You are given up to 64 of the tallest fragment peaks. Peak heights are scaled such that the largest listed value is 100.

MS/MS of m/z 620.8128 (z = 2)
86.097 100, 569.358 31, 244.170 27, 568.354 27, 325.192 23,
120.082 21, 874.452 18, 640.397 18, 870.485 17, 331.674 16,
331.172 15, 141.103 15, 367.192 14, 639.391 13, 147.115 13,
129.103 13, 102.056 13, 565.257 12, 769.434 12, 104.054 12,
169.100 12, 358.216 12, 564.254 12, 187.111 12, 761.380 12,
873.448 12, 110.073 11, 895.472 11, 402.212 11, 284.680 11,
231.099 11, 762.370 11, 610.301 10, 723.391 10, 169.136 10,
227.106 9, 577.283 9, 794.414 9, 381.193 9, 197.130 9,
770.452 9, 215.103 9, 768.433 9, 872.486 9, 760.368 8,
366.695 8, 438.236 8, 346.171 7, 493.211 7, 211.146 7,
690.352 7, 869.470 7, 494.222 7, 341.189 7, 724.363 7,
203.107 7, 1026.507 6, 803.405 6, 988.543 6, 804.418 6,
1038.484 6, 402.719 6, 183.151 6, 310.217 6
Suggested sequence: DVMTALSQGYR
Estimated confidence: 0.85
Competing matches: other, 0.15
PTMs: none
Chemical formula: C52H85N15O18S
Theoretical neutral mass: 1239.5918 Da
Mass error: +15.5 ppm
Matched intensity: 22%
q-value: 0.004
From protein: Tyrosine-protein kinase Lyn (LYN, P07948)
Species: Homo sapiens
Specificity: one end was not made by the enzyme
Ions assigned: 86.097: imm(L/I) | 104.054: imm(M) | 187.111: a2 | 215.103: b2 | 610.301: y5 | 723.391: y6 | 794.414: y7 | 895.472: y8 | 1026.507: y9

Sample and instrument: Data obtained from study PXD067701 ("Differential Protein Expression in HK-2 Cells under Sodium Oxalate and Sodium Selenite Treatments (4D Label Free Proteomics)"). Species sampled: Homo sapiens. Experimental condition: strain: HK-2; material: cells; treatment: sodium oxalate. The peptides result from digestion with trypsin. Instrument used: Q Exactive. Fragmentation used: HCD.